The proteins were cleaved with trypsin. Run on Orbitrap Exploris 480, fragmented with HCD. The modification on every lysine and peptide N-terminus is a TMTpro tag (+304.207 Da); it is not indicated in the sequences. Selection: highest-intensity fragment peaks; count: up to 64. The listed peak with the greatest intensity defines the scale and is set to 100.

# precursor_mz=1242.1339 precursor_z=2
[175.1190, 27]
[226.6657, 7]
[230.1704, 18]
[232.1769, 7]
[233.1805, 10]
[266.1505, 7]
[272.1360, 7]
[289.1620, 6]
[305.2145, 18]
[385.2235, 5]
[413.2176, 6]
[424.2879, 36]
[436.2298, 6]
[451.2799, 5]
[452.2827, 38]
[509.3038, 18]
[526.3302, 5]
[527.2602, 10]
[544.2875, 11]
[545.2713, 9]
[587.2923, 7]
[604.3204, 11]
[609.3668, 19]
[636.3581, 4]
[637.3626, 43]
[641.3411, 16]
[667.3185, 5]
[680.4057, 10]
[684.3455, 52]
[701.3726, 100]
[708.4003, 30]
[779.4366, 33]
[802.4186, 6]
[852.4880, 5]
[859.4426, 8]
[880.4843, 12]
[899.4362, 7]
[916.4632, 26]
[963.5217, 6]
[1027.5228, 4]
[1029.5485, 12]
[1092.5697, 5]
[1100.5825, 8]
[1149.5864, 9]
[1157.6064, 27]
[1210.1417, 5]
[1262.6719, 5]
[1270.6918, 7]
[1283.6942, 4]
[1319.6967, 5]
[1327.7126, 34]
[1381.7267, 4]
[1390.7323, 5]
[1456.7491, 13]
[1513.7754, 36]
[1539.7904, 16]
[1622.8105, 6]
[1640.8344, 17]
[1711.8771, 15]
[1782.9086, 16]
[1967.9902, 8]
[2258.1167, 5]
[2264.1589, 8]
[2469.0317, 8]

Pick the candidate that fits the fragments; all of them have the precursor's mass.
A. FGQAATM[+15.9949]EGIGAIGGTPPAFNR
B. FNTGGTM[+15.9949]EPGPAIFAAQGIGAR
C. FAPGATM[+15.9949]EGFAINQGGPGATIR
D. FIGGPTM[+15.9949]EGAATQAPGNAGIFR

Candidate A, FGQAATM[+15.9949]EGIGAIGGTPPAFNR. The matched b and y ions number 22 for A, 2 for B, 3 for C and 2 for D.

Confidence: 99%
Peaks accounted for:
m/z 175.1190: y1
m/z 266.1505: int. PPA
m/z 272.1360: y2-NH3
m/z 289.1620: y2
m/z 305.2145: cleaved tag
m/z 413.2176: int. PPAF
m/z 424.2879: a1
m/z 436.2298: y3
m/z 452.2827: b1
m/z 509.3038: b2
m/z 527.2602: int. PPAFN
m/z 587.2923: y5-NH3
m/z 604.3204: y5
m/z 609.3668: a3
m/z 637.3626: b3
m/z 680.4057: a4
m/z 684.3455: y6-NH3
m/z 701.3726: y6
m/z 708.4003: b4
m/z 779.4366: b5
m/z 802.4186: y7
m/z 852.4880: a6
m/z 859.4426: y8
m/z 880.4843: b6
m/z 899.4362: y9-NH3
m/z 916.4632: y9
m/z 963.5217: b7-CH4SO
m/z 1027.5228: b7
m/z 1029.5485: y10
m/z 1092.5697: b8-CH4SO
m/z 1100.5825: y11
m/z 1149.5864: b9-CH4SO
m/z 1157.6064: y12
m/z 1210.1417: parent-CH4SO 2+
m/z 1262.6719: b10-CH4SO
m/z 1270.6918: y13
m/z 1319.6967: b11-CH4SO
m/z 1327.7126: y14
m/z 1390.7323: b12-CH4SO
m/z 1456.7491: y15
m/z 1539.7904: y16-CH4SO
m/z 1640.8344: y17-CH4SO
m/z 1711.8771: y18-CH4SO
m/z 1782.9086: b16
m/z 1967.9902: y21-CH4SO